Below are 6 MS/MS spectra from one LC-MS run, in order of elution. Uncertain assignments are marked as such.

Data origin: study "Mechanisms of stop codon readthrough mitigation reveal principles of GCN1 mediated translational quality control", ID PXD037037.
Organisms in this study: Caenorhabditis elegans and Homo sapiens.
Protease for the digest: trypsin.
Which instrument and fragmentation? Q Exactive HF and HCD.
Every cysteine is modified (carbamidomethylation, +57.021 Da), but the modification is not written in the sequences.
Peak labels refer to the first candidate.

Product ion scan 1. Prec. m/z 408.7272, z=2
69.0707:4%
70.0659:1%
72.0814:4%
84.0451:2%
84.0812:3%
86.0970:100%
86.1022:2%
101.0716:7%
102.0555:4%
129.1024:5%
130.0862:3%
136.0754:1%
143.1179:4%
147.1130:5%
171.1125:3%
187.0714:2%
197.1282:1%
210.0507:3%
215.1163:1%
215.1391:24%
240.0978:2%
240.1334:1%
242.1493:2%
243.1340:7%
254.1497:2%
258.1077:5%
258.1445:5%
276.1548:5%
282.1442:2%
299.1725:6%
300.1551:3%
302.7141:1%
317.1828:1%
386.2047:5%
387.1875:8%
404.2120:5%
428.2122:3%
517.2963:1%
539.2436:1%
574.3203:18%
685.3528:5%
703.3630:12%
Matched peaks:
- y1, 147.1130
- y2, 276.1548
- y3, 404.2120
- y4, 517.2963
- y5, 574.3203
- y6, 703.3630
- b2, 243.1340
- b3, 300.1551
- y1-H2O, 129.1024
- y1-NH3, 130.0862
- y2-H2O, 258.1445
- y3-H2O, 386.2047
- y3-NH3, 387.1875
- y6-H2O, 685.3528
- b3-H2O, 282.1442
- a2, 215.1391
- internal GI-CO, 143.1179
- internal GI, 171.1125
- internal EG, 187.0714
- internal QE-H2O, 240.0978
- internal IQ, 242.1493
- internal QE, 258.1077
- internal GIQ, 299.1725
- internal EGIQ, 428.2122
- imm(E-H2O), 84.0451
- imm(K-NH3), 84.0812
- imm(L/I), 86.0970
- imm(Q), 101.0716
- imm(E), 102.0555
Match: IEGIQEK (98%)
Calculated mass: 815.4389 Da | Matched intensity: 91%

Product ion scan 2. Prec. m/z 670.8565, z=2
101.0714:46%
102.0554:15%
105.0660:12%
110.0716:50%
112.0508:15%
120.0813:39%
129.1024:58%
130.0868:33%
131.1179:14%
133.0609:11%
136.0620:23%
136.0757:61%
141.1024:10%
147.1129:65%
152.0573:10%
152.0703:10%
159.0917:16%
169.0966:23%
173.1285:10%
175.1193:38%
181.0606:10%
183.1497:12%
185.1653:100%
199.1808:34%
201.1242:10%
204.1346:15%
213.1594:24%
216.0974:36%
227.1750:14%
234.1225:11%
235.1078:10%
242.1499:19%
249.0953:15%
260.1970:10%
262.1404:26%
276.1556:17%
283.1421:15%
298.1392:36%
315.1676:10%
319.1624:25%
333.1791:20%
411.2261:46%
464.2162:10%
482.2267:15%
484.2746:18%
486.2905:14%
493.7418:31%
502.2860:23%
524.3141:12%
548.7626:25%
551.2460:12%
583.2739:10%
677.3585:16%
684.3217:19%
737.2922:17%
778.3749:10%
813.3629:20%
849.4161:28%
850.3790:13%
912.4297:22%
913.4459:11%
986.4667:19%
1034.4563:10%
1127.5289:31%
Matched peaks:
- y1, 147.1129
- y2, 262.1404
- y3, 333.1791
- y4, 464.2162
- y5, 551.2460
- y7, 778.3749
- y8, 849.4161
- y9, 986.4667
- y9^2, 493.7418
- b2, 227.1750
- y1-H2O, 129.1024
- y1-NH3, 130.0868
- y3-H2O, 315.1676
- y10-H2O^2, 548.7626
- a2, 199.1808
- imm(Q), 101.0714
- imm(H), 110.0716
Match: LLQHANISMADK (99%)
Calculated mass: 1339.6918 Da | Matched intensity: 34%
Probable co-eluting peptide: LVSQVETTYGDK, 2+, precursor 670.34. Ions: b2 213.1594, y3 319.1624, y4 482.2267, y5 583.2739, y6 684.3217, y7 813.3629, y8 912.4297

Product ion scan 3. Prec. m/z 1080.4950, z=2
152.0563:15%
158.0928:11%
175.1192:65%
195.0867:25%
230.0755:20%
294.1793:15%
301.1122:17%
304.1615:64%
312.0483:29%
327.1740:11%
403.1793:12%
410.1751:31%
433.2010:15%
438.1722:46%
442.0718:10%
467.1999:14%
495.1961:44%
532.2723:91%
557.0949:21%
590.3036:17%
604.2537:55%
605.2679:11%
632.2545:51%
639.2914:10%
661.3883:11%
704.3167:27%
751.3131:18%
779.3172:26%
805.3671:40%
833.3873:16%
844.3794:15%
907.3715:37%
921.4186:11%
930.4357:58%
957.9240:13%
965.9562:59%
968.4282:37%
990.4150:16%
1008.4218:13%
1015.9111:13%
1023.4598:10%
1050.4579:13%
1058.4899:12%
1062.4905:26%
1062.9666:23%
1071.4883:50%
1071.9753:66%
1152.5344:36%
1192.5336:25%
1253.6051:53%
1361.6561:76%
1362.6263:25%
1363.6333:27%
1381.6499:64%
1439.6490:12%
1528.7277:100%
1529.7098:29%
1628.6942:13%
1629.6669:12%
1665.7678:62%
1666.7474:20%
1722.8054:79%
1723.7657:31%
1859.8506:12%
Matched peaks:
- y1, 175.1192
- y2, 304.1615
- y3, 433.2010
- y4, 532.2723
- y6, 704.3167
- y7, 805.3671
- y8, 968.4282
- y10, 1152.5344
- y11, 1253.6051
- y12, 1381.6499
- y13, 1528.7277
- y14, 1665.7678
- y14^2, 833.3873
- y15, 1722.8054
- y16, 1859.8506
- y16^2, 930.4357
- y17^2, 965.9562
- y18^2, 1023.4598
- b2, 230.0755
- b3, 301.1122
- b4, 438.1722
- b5, 495.1961
- b6, 632.2545
- b7, 779.3172
- b8, 907.3715
- b9, 1008.4218
- b11, 1192.5336
- b15, 1628.6942
- y1-NH3, 158.0928
- y12-H2O, 1363.6333
- y16-H2O^2, 921.4186
- b9-H2O, 990.4150
- b13-NH3, 1439.6490
- a4, 410.1751
- a5, 467.1999
- a6, 604.2537
- parent-H2O^2, 1071.4883
- parent-NH3^2, 1071.9753
- internal HG, 195.0867
- internal AHGH, 403.1793
Match: NDAHGHFQTALYTGDVEER (99%)
Calculated mass: 2158.9668 Da | Matched intensity: 76%

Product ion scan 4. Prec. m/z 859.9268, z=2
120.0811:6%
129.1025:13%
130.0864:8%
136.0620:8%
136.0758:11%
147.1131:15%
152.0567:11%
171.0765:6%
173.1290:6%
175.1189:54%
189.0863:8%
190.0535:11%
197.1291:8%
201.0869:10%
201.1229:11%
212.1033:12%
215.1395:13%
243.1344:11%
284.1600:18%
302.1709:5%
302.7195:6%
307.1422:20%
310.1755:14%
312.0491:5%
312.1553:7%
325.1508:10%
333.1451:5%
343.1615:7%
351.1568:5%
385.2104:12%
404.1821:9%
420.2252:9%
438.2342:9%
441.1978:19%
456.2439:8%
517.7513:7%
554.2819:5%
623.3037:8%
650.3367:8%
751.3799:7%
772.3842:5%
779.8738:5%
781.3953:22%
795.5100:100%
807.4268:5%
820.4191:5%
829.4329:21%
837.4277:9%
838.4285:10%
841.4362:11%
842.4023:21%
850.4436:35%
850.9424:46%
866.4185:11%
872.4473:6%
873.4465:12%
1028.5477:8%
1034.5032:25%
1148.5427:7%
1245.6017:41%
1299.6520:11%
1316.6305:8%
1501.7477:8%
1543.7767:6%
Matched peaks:
- y1, 147.1131
- y6, 650.3367
- y7, 751.3799
- y8, 866.4185
- y10, 1034.5032
- y10^2, 517.7513
- y11, 1148.5427
- y12, 1245.6017
- y12^2, 623.3037
- y13, 1316.6305
- b2, 189.0863
- b3, 302.1709
- y1-H2O, 129.1025
- y1-NH3, 130.0864
- b2-H2O, 171.0765
- b3-H2O, 284.1600
- b4-H2O, 385.2104
- b5-H2O, 456.2439
Match: TSLTAPNPADTSDVTTK (99%)
Calculated mass: 1717.8370 Da | Matched intensity: 25%

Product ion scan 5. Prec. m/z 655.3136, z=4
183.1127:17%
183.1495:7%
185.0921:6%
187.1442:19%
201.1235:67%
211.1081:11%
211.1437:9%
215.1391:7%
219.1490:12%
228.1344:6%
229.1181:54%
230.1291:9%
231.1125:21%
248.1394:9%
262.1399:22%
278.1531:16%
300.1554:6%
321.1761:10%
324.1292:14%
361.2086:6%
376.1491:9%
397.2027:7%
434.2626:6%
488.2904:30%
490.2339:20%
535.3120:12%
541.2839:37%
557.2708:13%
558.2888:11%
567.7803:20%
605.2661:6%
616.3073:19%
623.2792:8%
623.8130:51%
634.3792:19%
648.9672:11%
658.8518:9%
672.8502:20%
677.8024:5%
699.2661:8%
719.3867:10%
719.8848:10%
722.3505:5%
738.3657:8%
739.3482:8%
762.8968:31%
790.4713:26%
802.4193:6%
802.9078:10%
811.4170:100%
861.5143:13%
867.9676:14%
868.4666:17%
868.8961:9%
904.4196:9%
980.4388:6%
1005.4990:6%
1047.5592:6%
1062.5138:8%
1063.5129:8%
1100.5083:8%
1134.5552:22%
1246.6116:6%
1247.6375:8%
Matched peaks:
- y2, 262.1399
- y3, 361.2086
- y10, 1246.6116
- y10^2, 623.8130
- y14^2, 868.8961
- y15^2, 904.4196
- y16^3, 648.9672
- b7, 811.4170
- b5-H2O, 557.2708
- b7-H2O^2, 397.2027
- b9-NH3, 980.4388
- b9-H2O^2, 490.2339
- b12-H2O^2, 677.8024
- a2, 248.1394
- internal VEA, 300.1554
- internal HAD, 324.1292
- internal DPY, 376.1491
- internal PNREQN, 739.3482
Match: QFVEAVHADPYDPNREQNFVDK (90%)
Calculated mass: 2617.2197 Da | Matched intensity: 31%

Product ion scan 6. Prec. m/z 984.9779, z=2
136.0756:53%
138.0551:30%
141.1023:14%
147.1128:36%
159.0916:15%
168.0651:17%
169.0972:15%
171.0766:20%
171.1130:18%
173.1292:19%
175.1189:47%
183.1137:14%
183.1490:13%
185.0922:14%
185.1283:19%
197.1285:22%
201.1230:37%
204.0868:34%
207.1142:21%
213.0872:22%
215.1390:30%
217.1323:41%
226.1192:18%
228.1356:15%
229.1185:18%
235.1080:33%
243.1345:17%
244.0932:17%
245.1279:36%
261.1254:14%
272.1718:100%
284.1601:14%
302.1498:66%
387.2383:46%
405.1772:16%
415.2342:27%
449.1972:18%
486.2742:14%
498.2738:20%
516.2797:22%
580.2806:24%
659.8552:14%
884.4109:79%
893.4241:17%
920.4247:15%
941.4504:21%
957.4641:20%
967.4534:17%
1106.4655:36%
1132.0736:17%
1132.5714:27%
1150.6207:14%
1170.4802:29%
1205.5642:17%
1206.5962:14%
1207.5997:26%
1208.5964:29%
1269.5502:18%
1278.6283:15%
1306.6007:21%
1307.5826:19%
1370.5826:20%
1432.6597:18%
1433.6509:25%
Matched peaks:
- y1, 147.1128
- y5, 580.2806
- y11, 1170.4802
- y12, 1269.5502
- y13, 1370.5826
- b2, 185.1283
- b5, 486.2742
- y5-CH4SO, 516.2797
- y13-CH4SO, 1306.6007
- y17-NH3^2, 884.4109
Match: LAPFGITVGEMTGDAQM[Oxidation]SK (80%); LAPFGITVGEM[Oxidation]TGDAQMSK (10%)
The fragments leave the site open.